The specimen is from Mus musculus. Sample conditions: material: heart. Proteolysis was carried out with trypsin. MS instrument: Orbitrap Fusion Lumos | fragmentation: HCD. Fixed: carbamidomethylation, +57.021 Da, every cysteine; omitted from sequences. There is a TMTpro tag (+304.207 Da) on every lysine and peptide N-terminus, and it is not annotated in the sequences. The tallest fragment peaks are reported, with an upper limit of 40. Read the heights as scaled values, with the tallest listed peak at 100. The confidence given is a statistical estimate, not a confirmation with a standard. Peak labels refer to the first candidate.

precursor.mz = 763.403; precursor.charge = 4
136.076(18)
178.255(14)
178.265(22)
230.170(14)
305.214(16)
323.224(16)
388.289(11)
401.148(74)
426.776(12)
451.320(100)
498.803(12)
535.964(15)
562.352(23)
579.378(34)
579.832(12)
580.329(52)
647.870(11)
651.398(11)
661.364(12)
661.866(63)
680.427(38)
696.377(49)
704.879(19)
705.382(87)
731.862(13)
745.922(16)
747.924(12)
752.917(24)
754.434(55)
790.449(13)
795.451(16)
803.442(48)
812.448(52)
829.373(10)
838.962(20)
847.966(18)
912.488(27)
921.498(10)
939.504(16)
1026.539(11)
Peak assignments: 451.320 y1 +K, 579.378 y2 +Q, 680.427 y3 +T, 795.451 y4 +D, 939.504 y6 +GS, 1026.539 y7 +S, 426.776 b2^2+ +KD, 498.803 b4^2+ +SG, 580.329 b5^2+ +Y, 661.866 b6^2+ +Y, 705.382 b7^2+ +S, 812.448 b9^2+ +LT, 847.966 b10^2+ +A, 912.488 b11^2+ +E, 562.352 y2-NH3, 921.498 y6-H2O, 696.377 b7-H2O^2+, 752.917 b8-H2O^2+, 803.442 b9-H2O^2+, 838.962 b10-H2O^2+, 136.076 Imm-Y, 305.214 intact tag
Best hit: KDSGYYSLTAENSSGSDTQK (confidence 99%)
Elemental formula: C112[13C]21H211N27[15N]6O47
Bond coverage: 14 of 19
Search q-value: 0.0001
Organism: Mus musculus
Residues whose order the peaks leave open: K1-D2, S3-G4, L8-T9, N12-S13, G15-S16